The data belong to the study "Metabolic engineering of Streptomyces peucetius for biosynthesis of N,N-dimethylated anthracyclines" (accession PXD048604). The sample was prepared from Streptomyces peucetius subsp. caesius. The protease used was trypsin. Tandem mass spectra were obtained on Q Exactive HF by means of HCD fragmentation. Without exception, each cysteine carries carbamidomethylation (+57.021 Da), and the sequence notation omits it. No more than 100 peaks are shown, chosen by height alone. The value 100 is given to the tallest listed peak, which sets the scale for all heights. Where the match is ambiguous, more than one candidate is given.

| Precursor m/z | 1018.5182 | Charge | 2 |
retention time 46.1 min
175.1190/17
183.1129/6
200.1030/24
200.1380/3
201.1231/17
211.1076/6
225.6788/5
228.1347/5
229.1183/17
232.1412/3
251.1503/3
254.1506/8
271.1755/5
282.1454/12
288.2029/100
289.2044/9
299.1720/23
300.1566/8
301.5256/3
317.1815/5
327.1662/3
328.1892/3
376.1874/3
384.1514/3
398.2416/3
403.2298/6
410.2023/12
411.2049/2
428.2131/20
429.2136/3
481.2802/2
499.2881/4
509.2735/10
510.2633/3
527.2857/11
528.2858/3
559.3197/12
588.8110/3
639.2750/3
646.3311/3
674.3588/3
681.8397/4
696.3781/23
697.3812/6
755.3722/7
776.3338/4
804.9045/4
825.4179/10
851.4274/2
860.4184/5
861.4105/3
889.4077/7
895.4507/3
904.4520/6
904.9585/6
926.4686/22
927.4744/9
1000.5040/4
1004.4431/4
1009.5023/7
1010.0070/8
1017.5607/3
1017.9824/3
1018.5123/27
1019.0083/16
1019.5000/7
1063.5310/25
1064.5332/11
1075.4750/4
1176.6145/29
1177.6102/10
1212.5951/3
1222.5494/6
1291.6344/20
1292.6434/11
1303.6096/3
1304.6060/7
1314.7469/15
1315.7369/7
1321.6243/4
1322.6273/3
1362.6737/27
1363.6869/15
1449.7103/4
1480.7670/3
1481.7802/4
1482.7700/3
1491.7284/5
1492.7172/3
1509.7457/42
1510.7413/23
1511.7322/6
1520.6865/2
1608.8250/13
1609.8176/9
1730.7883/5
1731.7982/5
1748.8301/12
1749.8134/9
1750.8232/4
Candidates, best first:
  EVAQVFADLHTEHGVDLR (99%)
Modifications: none
Theoretical neutral mass: 2035.0123 Da
Error: +4.7 ppm
Explained intensity: 82%
Backbone bonds with an ion: 15 of 17
Measured neutral mass: 2035.022 Da
Fragment assignments:
- 175.1190: y1
- 288.2029: y2
- 403.2298: y3
- 559.3197: y5
- 696.3781: y6
- 825.4179: y7
- 926.4686: y8
- 1063.5310: y9
- 1176.6145: y10
- 588.8110: y10²⁺
- 1291.6344: y11
- 646.3311: y11²⁺
- 1362.6737: y12
- 681.8397: y12²⁺
- 1509.7457: y13
- 755.3722: y13²⁺
- 1608.8250: y14
- 804.9045: y14²⁺
- 904.4520: y16²⁺
- 229.1183: b2
- 300.1566: b3
- 428.2131: b4
- 527.2857: b5
- 674.3588: b6
- 860.4184: b8
- 1748.8301: b16
- 271.1755: y2-NH3
- 1491.7284: y13-H2O
- 895.4507: y16-H2O²⁺
- 211.1076: b2-H2O
- 282.1454: b3-H2O
- 410.2023: b4-H2O
- 509.2735: b5-H2O
- 510.2633: b5-NH3
- 1730.7883: b16-H2O
- 201.1231: a2
- 499.2881: a5
- 1009.5023: precursor-H2O²⁺
- 1018.5123: precursor²⁺
- 200.1030: internal AQ
- 200.1380: internal QV-CO
- 228.1347: internal QV
- 251.1503: internal LH
- 299.1720: internal VAQ
- 328.1892: internal VDL
- 398.2416: internal VAQV
- 289.2044: y2+i
- 411.2049: b4-H2O+i
- 429.2136: b4+i
- 528.2858: b5+i
- 697.3812: y6+i
- 904.9585: y16²⁺+i
- 927.4744: y8+i
- 1010.0070: precursor-H2O²⁺+i
- 1019.0083: precursor²⁺+i
- 1064.5332: y9+i
- 1177.6102: y10+i
- 1292.6434: y11+i
- 1363.6869: y12+i
- 1510.7413: y13+i
- 1511.7322: y13+2i
- 1609.8176: y14+i
- 1731.7982: b16-H2O+i